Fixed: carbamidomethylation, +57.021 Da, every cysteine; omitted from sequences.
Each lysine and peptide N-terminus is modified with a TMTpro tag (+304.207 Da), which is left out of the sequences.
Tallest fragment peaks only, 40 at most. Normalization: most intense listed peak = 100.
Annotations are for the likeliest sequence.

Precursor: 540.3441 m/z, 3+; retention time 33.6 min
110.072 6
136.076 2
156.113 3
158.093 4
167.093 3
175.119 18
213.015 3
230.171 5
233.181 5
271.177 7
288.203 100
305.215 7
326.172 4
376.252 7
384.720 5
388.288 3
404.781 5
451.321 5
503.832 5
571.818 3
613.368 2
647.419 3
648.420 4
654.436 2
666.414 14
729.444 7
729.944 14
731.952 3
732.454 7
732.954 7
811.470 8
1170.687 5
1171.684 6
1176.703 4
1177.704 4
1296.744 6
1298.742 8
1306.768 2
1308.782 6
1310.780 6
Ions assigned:
- y1, 175.119
- y2, 288.203
- y5, 613.368
- y7, 811.470
- b1, 376.252
- b2++, 404.781
- b4++, 503.832
- b7++, 666.414
- y1-NH3, 158.093
- y2-NH3, 271.177
- int. PLD, 326.172
- whole tag, 305.215
ID: AKPTPLDLR, confident, 98%
Mods: only the fixed ones; Elemental formula: C61[13C]14H129N15[15N]4O19; Precursor error: +2.6 ppm; Share of listed intensity explained: 57%; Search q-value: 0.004; Source protein: GRB2-associated-binding protein 2 (GAB2, Q9UQC2); Protein positions: 523-531; Organism: Homo sapiens; Measured neutral mass: 1618.010 Da; Residues the ladder does not order: P3-T4, P5-D7

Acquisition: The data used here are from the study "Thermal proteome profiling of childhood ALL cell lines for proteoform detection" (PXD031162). Sample organism: Homo sapiens. Sample details: material: cells; health: childhood B cell precursor acute lymphoblastic leukemia; extract: soluble protein after heat treatment; fraction: 56. Protein cleavage by trypsin. Instrument used: Q Exactive HF. Fragmentation used: HCD.